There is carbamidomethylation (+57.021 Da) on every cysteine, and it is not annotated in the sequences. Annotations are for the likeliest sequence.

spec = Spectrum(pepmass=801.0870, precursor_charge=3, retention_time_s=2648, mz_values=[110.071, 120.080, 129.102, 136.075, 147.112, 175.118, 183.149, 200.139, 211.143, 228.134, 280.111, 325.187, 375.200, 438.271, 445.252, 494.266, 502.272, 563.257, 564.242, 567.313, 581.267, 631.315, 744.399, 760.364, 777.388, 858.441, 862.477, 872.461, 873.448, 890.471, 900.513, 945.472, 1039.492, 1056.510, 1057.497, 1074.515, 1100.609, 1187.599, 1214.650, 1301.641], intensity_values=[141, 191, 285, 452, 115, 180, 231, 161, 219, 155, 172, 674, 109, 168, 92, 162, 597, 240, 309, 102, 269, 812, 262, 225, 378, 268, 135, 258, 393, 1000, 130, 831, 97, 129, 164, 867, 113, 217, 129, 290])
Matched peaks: y1 = 175.118, y4 = 445.252, y5 = 502.272, y6 = 631.315, y7 = 744.399, y8 = 858.441, y9 = 945.472, y10 = 1074.515, y11 = 1187.599, y12 = 1301.641, y16++ = 862.477, b5 = 581.267, b7 = 777.388, b8 = 890.471, b9++ = 494.266, b10 = 1100.609, b11 = 1214.650, y10-H2O = 1056.510, y10-NH3 = 1057.497, b5-H2O = 563.257, b5-NH3 = 564.242, b7-NH3 = 760.364, b8-H2O = 872.461, b8-NH3 = 873.448, internal LP-CO = 183.149, internal LN-CO = 200.139, internal LP = 211.143, internal LN = 228.134, internal PLN = 325.187, internal LPLN = 438.271, internal PLNIE = 567.313, imm. H = 110.071
Candidate sequences:
  QSLHDPVLPLNIESNIEGGVNR [99%]
Formula: C103H169N31O35
Calculated monoisotopic mass: 2400.2397 Da
Cleavages seen: 15 of 21
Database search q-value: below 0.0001
From protein: Phosphomannomutase/phosphoglucomutase (CTM50_11580, A0A2D3NE10)
Position in protein: 456-477
Precursor neutral mass: 2400.239 Da
Order not fixed by the main ion series: Q1-D5, G19-N21

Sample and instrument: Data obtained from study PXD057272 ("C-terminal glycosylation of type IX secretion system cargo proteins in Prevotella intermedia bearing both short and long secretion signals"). Derived from Prevotella intermedia ATCC 25611 = DSM 20706. Recorded for this sample: strain: ATCC 25611; medium: brain-heart infusion and tryptic soy broth with hemin, vitamin K and cysteine; time: 24 h growth. Digestion was done with trypsin. Acquisition was done on Orbitrap Fusion Lumos.